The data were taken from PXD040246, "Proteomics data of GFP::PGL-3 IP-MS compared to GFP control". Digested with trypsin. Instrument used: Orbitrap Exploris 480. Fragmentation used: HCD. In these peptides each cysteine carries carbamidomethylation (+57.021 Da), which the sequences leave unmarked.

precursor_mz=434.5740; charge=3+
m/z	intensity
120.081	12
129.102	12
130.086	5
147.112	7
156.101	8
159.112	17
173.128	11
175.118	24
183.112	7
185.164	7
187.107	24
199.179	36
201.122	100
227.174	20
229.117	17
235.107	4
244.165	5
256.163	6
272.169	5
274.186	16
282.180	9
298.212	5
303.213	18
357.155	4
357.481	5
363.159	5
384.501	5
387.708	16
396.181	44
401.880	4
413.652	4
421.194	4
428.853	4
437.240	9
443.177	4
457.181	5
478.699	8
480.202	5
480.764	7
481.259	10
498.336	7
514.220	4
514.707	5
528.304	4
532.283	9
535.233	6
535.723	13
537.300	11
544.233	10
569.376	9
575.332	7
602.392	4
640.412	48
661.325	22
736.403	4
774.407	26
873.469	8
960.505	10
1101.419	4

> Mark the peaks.
175.118: y1
303.213: y2
532.283: y4
661.325: y5
774.407: y6
387.708: y6^2
873.469: y7
437.240: y7^2
960.505: y8
480.764: y8^2
537.300: y9^2
229.117: b2
528.304: b5
201.122: a2

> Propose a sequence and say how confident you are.
DILSVLENDKR
Confidence: 0.99
Close rivals: none in contention

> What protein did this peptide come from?
WW domain-containing protein (tcer-1, Q95PX7), residues 862 to 872.